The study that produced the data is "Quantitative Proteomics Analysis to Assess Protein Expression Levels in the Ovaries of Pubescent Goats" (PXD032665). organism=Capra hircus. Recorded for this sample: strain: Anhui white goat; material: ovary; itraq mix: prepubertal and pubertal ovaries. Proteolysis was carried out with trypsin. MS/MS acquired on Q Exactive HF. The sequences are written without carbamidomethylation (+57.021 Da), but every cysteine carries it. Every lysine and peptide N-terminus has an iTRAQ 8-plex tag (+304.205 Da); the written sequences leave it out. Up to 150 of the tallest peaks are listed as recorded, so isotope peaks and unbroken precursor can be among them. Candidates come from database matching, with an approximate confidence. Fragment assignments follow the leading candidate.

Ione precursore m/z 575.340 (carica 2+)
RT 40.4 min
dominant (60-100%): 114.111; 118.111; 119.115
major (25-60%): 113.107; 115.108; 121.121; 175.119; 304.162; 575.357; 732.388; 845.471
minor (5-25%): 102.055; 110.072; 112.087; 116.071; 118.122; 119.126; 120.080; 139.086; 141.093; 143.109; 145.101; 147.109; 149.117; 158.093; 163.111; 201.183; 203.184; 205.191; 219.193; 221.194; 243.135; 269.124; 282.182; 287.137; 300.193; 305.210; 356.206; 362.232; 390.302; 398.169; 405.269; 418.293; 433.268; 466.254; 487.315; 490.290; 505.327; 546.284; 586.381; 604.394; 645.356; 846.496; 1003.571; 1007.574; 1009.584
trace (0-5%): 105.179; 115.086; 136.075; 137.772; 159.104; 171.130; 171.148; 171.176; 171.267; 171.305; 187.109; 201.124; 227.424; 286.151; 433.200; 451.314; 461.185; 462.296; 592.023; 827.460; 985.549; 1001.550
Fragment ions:
175.119: y1 +R
304.162: y2 +E
433.200: y3 +E
546.284: y4 +L
645.356: y5 +V
732.388: y6 +S
418.293: b1 +I
505.327: b2 +S
604.394: b3 +V
158.093: y1-NH3
286.151: y2-H2O
287.137: y2-NH3
487.315: b2-H2O
586.381: b3-H2O
390.302: a1
282.182: int SVL-H2O
300.193: int SVL
102.055: immonium E
112.087: immonium R-NH3
305.210: cleaved tag
113.107: reporter
114.111: reporter
115.108: reporter
118.111: reporter
118.122: reporter
119.115: reporter
121.121: reporter
Hits: {"ISVLEER": "confident"}
PTMs: only the fixed ones; Molecular formula: C43[13C]7H88N13[15N]O16; Theoretical neutral mass: 1148.6708 Da; Intensity explained: 62%; Backbone bonds with an ion: 6 of 6; Precursor neutral mass: 1148.665 Da; Residues the ladder does not order: none